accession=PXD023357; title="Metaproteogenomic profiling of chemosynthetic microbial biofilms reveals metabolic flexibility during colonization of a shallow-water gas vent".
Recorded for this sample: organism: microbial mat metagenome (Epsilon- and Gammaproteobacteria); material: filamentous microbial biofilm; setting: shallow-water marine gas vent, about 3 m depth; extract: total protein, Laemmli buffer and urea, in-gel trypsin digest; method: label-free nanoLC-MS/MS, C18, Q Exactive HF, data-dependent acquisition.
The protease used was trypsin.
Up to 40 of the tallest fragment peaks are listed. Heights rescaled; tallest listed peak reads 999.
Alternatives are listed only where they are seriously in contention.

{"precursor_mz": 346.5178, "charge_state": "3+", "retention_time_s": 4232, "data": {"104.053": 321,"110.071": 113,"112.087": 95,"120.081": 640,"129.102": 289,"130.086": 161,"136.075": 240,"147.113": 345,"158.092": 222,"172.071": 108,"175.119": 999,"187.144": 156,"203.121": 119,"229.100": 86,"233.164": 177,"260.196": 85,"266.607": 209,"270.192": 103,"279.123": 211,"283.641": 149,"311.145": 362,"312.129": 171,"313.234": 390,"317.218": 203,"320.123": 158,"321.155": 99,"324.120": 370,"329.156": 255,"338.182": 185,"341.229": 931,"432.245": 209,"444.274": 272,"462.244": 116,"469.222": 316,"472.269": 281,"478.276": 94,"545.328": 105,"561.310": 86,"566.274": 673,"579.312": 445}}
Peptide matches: {"RLAMPMYR": 0.99}
Elemental formula: C45H76N14O10S2
Matched intensity: 51%
Backbone bonds with an ion: 6 of 7
Precursor neutral mass: 1036.532 Da
Assignments:
104.053 immonium M
112.087 immonium R-NH3
136.075 immonium Y
158.092 y1-NH3
175.119 y1
229.100 MP internal
270.192 b2
283.641 y4^2
313.234 a3
321.155 y2-NH3
338.182 y2
341.229 b3
444.274 a4
469.222 y3
472.269 b4
566.274 y4